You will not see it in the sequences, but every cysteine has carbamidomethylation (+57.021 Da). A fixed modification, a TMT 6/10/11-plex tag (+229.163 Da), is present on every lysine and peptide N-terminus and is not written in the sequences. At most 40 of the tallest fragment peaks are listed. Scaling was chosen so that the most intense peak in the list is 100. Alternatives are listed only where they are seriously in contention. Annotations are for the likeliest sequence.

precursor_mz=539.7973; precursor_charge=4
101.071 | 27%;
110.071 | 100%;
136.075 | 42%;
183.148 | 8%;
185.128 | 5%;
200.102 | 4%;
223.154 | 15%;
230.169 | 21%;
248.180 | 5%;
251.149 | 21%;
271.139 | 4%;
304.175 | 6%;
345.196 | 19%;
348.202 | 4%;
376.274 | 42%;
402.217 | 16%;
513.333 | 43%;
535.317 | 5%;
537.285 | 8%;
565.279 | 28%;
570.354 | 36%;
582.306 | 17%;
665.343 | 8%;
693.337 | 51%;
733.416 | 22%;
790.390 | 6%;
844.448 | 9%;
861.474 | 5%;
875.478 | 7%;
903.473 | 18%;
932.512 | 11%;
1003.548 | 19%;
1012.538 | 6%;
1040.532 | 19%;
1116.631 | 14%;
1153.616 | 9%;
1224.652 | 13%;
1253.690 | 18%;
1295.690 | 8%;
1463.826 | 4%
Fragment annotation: y1 +K (376.27), y2 +H (513.33), y3 +G (570.35), y4 +Y (733.42), y5 +Q (861.47), y6 +A (932.51), y7 +A (1003.55), y8 +L (1116.63), y9 +H (1253.69), y11 +PL (1463.83), b1 +N[Deamidated] (345.20), b2 +G (402.22), b3 +Y (565.28), b4 +Q (693.34), b5 +P (790.39), b6 +L (903.47), b7 +H (1040.53), b8 +L (1153.62), b9 +A (1224.65), b10 +A (1295.69), y5-NH3 (844.45), a3 (537.29), a4 (665.34), a6 (875.48), a7 (1012.54), int LA (185.13), int AQ (200.10), int LH-CO (223.15), int LH (251.15), int AAQ (271.14), int PLH (348.20), imm(Q) (101.07), imm(H) (110.07), imm(Y) (136.08), tag ion (230.17)
Best hit: N[Deamidated]GYQPLHLAAQYGHK, probability 0.99
PTMs: deamidation on N1 | Molecular formula: C93[13C]8H152N24[15N]2O26 | Calculated mass: 2155.1580 Da | Explained intensity: 94% | Bond coverage: 14 of 14 | Protein: Uncharacterized protein (NEMVEDRAFT_v1g92292, A7RSW0) | Protein positions: 33-47 | Residues whose order the peaks leave open: none

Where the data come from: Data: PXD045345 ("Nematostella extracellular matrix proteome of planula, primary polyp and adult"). The sample was obtained from Nematostella vectensis. Conditions of this sample: material: decellularized mesoglea (extracellular matrix). Proteolysis was carried out with trypsin. Analysis was carried out on Q Exactive.